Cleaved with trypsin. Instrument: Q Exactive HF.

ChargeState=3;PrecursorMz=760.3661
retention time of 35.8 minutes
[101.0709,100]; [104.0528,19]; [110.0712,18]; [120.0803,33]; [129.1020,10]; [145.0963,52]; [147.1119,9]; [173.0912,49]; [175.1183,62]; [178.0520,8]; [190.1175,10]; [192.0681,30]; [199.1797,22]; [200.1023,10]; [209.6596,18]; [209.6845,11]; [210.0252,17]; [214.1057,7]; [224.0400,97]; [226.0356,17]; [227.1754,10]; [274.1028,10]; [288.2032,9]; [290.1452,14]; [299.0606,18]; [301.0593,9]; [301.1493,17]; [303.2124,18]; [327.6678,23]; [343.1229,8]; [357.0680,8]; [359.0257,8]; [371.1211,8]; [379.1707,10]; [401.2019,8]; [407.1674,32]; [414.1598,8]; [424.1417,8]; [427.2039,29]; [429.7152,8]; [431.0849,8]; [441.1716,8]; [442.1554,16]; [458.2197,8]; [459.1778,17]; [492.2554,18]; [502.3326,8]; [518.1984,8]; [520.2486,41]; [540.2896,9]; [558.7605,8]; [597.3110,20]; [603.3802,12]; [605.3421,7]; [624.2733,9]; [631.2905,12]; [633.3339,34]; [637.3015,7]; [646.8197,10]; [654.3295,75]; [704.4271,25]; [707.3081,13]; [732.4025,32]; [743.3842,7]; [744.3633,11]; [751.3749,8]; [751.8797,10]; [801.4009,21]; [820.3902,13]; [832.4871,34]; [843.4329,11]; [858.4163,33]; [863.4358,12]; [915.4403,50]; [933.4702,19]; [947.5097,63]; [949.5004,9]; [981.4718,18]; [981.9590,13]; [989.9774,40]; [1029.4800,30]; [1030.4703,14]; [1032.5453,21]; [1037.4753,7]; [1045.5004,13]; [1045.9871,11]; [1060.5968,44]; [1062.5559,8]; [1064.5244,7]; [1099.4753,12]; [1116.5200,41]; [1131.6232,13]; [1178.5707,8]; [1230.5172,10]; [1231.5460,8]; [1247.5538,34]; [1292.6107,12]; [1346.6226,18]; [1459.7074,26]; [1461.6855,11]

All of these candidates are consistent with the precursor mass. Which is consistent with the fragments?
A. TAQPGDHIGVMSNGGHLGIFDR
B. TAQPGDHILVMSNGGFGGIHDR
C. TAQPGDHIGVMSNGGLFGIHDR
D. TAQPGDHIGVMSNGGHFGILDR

Best fit: B
Tally of matched b and y ions: 8 for A, 27 for B, 12 for C and 8 for D.

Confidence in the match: very likely, 90%
Peak annotations: immonium Q (101.07), y6 (654.33), y1 (175.12), a2 (145.10), y9 (915.44), b2 (173.09), internal PGDHI (520.25), y11 (1116.52), y19++ (989.98), y12 (1247.55), internal PGDHIL (633.33), y8 (858.42), immonium F (120.08), internal PGDH (407.17), y10 (1029.48), y3 (427.20), y14 (1459.71), y6++ (327.67), internal IL-CO (199.18), b10 (1032.55), y7 (801.40), y5 (597.31), immonium M (104.05), b9 (933.47), y13 (1346.62), y19-NH3++ (981.47), immonium H (110.07), b3 (301.15), y2 (290.15), b7 (707.31), b8 (820.39), y20-NH3++ (1045.50), b15-NH3 (1461.69), internal AQ (200.10), y12-NH3 (1230.52), internal IL (227.18), y4 (540.29), y9++ (458.22), y8++ (429.72), y11++ (558.76), y7++ (401.20), y3++ (214.11), y6-NH3 (637.30)
Apparently also in the isolation window: TGDNALDQTTTIIR (2+), giving b3 (274.10), y2 (288.20), y4 (502.33), y5 (603.38), y6 (704.43), y7 (832.49), y8 (947.51), y9 (1060.60)